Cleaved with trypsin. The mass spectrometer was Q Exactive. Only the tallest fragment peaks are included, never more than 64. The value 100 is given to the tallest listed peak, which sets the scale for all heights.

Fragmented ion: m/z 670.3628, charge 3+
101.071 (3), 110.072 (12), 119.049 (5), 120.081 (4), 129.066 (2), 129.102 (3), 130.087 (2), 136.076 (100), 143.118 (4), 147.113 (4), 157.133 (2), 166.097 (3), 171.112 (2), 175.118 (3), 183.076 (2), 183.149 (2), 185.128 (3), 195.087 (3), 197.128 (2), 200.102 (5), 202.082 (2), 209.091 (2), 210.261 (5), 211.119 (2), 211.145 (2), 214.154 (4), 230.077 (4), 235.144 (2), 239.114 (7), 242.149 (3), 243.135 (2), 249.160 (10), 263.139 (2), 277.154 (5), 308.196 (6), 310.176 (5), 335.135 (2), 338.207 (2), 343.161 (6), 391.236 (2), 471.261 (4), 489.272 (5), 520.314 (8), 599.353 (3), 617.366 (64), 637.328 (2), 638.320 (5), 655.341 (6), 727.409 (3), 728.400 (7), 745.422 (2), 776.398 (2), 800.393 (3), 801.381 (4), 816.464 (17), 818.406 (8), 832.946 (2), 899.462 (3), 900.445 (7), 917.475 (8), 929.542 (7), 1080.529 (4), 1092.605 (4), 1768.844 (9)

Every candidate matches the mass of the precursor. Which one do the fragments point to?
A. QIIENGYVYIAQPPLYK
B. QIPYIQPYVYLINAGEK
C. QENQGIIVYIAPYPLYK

Option A, QIIENGYVYIAQPPLYK. Match counts for b and y ions: 13 for A, 2 for B and 3 for C.

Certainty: very high, 99%
Peaks accounted for:
* 101.071 = a1+
* 129.102 = y1-H2O+
* 130.087 = y1-NH3+
* 136.076 = imm. Y
* 147.113 = y1+
* 157.133 = internal IA-CO
* 183.149 = internal PL-CO
* 185.128 = internal IA
* 200.102 = internal AQ
* 211.145 = internal PL
* 214.154 = a2+
* 235.144 = internal YV-CO
* 242.149 = b2+
* 243.135 = internal IE
* 249.160 = internal YI-CO
* 263.139 = internal YV
* 277.154 = internal YI
* 308.196 = internal PPL
* 310.176 = y2+
* 335.135 = internal NGY
* 338.207 = b3-NH3+
* 471.261 = internal PPLY
* 520.314 = y4+
* 617.366 = y5+
* 637.328 = b6-H2O+
* 638.320 = b6-NH3+
* 655.341 = b6+
* 728.400 = y6-NH3+
* 745.422 = y6+
* 800.393 = b7-H2O+
* 801.381 = b7-NH3+
* 816.464 = y7+
* 818.406 = b7+
* 899.462 = b8-H2O+
* 900.445 = b8-NH3+
* 917.475 = b8+
* 929.542 = y8+
* 1080.529 = b9+
* 1092.605 = y9+